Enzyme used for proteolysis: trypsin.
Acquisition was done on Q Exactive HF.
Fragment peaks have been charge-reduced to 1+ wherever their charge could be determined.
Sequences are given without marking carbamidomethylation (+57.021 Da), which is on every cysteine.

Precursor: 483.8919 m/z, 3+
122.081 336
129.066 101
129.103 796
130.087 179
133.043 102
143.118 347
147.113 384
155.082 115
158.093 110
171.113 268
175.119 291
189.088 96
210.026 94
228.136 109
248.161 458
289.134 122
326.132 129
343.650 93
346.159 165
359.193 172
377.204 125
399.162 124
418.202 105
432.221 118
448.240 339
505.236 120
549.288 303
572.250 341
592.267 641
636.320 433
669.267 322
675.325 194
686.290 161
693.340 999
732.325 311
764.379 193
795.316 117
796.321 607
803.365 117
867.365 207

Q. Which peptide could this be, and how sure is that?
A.
1. CKGPENAGSTAETK	0.99

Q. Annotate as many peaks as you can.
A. {"int(AG)": 129.066, "y1-H2O": 129.103, "y1-NH3": 130.087, "a1": 133.043, "y1": 147.113, "int(GP)": 155.082, "int(ST)": 189.088, "y2": 248.161, "b2": 289.134, "b6^2+": 343.650, "y3-H2O": 359.193, "y3": 377.204, "b8-NH3^2+": 399.162, "y4": 448.240, "y5": 549.288, "b5": 572.250, "y6": 636.320, "b6-NH3": 669.267, "y7-H2O": 675.325, "b6": 686.290, "y7": 693.340, "y8": 764.379}

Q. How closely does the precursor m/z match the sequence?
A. The error is -1.9 ppm relative to the theoretical m/z of 483.8928.

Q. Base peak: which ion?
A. m/z 693.340 is due to y7, that is, the last 7 residues (GSTAETK), charge 1+.

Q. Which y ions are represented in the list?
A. y1, y2, y3, y4, y5, y6, y7 and y8.

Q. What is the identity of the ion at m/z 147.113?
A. m/z 147.113 is identified as y1, representing the last residue (K), charge 1+.